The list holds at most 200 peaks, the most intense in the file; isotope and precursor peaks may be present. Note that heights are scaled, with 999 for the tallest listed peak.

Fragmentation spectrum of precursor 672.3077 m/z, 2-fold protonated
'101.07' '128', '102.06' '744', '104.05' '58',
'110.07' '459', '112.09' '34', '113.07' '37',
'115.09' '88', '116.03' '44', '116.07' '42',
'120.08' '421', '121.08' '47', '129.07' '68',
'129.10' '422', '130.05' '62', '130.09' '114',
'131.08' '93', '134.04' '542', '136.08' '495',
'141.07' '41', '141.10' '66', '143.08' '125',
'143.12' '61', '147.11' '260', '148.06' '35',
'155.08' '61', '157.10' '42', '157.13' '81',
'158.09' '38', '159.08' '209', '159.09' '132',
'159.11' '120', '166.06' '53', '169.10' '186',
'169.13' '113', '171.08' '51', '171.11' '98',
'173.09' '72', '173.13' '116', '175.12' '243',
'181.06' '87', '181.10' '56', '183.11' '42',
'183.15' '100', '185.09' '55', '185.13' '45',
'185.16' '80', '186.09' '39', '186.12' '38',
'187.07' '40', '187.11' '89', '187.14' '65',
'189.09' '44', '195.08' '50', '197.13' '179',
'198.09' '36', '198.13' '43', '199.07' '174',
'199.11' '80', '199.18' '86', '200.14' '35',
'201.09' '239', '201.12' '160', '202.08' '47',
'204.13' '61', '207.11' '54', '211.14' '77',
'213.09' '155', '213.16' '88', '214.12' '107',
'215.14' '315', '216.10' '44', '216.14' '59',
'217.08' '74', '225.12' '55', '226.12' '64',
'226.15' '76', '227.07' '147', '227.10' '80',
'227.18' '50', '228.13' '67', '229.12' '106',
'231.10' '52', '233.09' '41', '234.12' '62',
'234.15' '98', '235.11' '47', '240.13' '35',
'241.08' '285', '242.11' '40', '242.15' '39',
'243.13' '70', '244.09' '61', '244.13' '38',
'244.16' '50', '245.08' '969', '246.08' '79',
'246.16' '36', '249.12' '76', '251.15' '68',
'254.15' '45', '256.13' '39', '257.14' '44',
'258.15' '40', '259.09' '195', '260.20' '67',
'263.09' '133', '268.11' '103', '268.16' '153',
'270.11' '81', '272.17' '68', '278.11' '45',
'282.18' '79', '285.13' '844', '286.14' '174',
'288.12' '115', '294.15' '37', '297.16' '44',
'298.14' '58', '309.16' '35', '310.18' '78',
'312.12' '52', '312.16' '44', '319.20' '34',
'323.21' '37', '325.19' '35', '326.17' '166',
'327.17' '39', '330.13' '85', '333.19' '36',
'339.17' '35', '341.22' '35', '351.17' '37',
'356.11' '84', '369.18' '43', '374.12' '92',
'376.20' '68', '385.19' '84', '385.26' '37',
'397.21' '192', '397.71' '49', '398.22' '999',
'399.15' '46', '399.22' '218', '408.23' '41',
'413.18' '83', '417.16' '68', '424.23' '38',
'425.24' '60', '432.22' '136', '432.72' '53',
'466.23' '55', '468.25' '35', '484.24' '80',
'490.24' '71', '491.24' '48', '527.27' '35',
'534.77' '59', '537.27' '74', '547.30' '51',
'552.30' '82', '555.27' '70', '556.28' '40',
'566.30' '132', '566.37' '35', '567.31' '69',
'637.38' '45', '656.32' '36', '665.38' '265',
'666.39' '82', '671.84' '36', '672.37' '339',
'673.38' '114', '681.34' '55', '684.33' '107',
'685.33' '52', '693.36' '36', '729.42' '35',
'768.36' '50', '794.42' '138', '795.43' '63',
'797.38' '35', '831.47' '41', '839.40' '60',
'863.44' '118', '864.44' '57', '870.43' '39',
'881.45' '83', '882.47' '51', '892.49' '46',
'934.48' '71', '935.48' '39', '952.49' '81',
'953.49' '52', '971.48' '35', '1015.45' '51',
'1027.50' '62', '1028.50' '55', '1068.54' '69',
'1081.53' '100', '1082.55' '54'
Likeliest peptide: FHIPAVESAEED (99%)
Elemental formula: C59H86N14O22
Mass error: -2.4 ppm
Explained intensity: 40%
Protein match: FACT complex subunit Ssrp1 (Ssrp, Q05344)
Position in protein: 165-176
Termini: one end was not made by the enzyme
Residues whose order the peaks leave open: F1-H2, P4-A5
What each peak is: immonium E at 102.06, immonium H at 110.07, y1-H2O at 116.03, immonium F at 120.08, immonium F M+1 at 121.08, y1 at 134.04, y2-H2O at 245.08, y2-H2O M+1 at 246.08, a2 at 257.14, y2 at 263.09, PAV internal at 268.16, ESA-H2O internal at 270.11, IPA internal at 282.18, b2 at 285.13, b2 M+1 at 286.14, ESA internal at 288.12, AEE-H2O internal at 312.12, AEE internal at 330.13, b6++ at 333.19, y3-H2O at 374.12, PAVE internal at 397.21, b3 at 398.22, b3 M+1 at 399.22, ESAE internal at 417.16, b8-H2O++ at 432.22, b8-H2O++ M+1 at 432.72, PAVES internal at 484.24, PAVESA internal at 555.27, PAVESA internal M+1 at 556.28, b5 at 566.30, a6 at 637.38, b6 at 665.38, b7 at 794.42, b7 M+1 at 795.43, b8-H2O at 863.44, b8-H2O M+1 at 864.44, b8 at 881.45, b9-H2O at 934.48, b9-H2O M+1 at 935.48, b9 at 952.49, b9 M+1 at 953.49, b10 at 1081.53

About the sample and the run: The sample was taken from Drosophila melanogaster. Peptides were generated by digestion with trypsin. The instrument in this experiment was Q Exactive; ions were fragmented by HCD.